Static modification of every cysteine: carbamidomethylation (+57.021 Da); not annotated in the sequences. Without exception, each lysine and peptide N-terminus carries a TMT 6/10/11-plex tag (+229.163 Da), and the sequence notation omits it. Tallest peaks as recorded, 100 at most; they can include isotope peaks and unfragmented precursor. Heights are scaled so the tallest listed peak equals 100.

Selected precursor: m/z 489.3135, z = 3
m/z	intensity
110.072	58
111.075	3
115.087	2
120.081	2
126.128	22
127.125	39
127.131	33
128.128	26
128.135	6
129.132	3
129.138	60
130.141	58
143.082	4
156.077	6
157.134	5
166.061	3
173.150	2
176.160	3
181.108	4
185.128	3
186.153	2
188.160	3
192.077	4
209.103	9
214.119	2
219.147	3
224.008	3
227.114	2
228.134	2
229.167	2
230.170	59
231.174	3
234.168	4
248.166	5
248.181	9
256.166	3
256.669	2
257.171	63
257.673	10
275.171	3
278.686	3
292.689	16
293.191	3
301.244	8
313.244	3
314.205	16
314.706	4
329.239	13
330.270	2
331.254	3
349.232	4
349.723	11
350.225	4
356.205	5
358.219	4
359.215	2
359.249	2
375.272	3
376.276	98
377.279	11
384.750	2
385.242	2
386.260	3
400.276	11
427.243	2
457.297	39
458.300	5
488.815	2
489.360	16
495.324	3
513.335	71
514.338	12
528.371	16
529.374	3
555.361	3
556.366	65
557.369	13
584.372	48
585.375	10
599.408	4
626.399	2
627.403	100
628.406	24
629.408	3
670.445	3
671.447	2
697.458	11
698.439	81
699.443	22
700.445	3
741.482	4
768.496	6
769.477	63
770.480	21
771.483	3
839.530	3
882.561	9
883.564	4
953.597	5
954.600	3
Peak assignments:
- 376.276: y1 +K
- 513.335: y2 +H
- 257.171: y2^2+
- 584.372: y3 +A
- 292.689: y3^2+
- 697.458: y4 +L
- 349.232: y4^2+
- 768.496: y5 +A
- 384.750: y5^2+
- 839.530: y6 +A
- 329.239: b1 +V
- 400.276: b2 +A
- 457.297: b3 +G
- 556.366: b4 +V
- 627.403: b5 +A
- 698.439: b6 +A
- 769.477: b7 +A
- 882.561: b8 +L
- 953.597: b9 +A
- 359.249: y1-NH3
- 495.324: y2-H2O
- 301.244: a1
- 528.371: a4
- 599.408: a5
- 670.445: a6
- 741.482: a7
- 115.087: internal AA-CO
- 143.082: internal AA
- 157.134: internal AL-CO
- 181.108: internal AH-CO
- 185.128: internal AL
- 209.103: internal AH
- 214.119: internal AAA
- 228.134: internal AGV
- 256.166: internal AAL
- 110.072: immonium H
- 230.170: cleaved tag
- 126.128: tag reporter
- 127.125: tag reporter
- 127.131: tag reporter
- 128.128: tag reporter
- 128.135: tag reporter
- 129.132: tag reporter
- 129.138: tag reporter
- 130.141: tag reporter
- 111.075: immonium H M+1
- 231.174: cleaved tag M+1
- 257.673: y2^2+ M+1
- 293.191: y3^2+ M+1
- 377.279: y1 M+1
- 458.300: b3 M+1
- 514.338: y2 M+1
- 529.374: a4 M+1
- 557.369: b4 M+1
- 585.375: y3 M+1
- 628.406: b5 M+1
- 629.408: b5 M+2
- 671.447: a6 M+1
- 699.443: b6 M+1
- 700.445: b6 M+2
- 770.480: b7 M+1
- 771.483: b7 M+2
- 883.564: b8 M+1
- 954.600: b9 M+1
Interpretation: VAGVAAALAHK 99%
Monoisotopic mass: 1464.9182 Da
Cleavages seen: 10 of 10
Measured neutral mass: 1464.919 Da
Stretches of unproven order: none

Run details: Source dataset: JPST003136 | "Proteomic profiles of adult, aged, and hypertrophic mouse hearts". Derived from Mus musculus. Experimental condition: strain: C57BL/6J; material: heart left ventricle. The proteins were cleaved with trypsin. Instrument: Q Exactive; fragmentation: HCD.